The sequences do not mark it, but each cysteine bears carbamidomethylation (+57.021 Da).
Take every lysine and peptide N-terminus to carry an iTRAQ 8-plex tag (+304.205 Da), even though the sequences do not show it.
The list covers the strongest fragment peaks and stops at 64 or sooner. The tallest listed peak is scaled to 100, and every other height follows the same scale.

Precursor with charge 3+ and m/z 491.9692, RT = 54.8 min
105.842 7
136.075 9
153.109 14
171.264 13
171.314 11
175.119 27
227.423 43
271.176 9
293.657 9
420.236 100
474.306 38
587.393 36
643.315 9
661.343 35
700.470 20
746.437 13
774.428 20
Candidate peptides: {"DPSGLLISVIR": "high, 99%"}
Modified residues: only the fixed ones; Elemental formula: C59[13C]7H116N17[15N]O19; Calculated monoisotopic mass: 1472.8869 Da; Mass error: -0.8 ppm; Bonds covered: 6 of 10; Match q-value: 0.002; Stretches of unproven order: P2-G4, S8-I10
Peak annotations:
mz,ion
175.119,y1
271.176,y2-NH3
420.236,b1
474.306,y4
587.393,y5
661.343,b4
700.470,y6
746.437,a5
774.428,b5

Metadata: Species of origin: Capra hircus. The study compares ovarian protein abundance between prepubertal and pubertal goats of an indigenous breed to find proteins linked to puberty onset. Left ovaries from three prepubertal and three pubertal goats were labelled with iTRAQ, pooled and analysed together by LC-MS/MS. Conditions of this sample: strain: Anhui white goat; material: ovary; itraq mix: prepubertal and pubertal ovaries. Protein cleavage by trypsin. Mass spectrometer used: Q Exactive HF.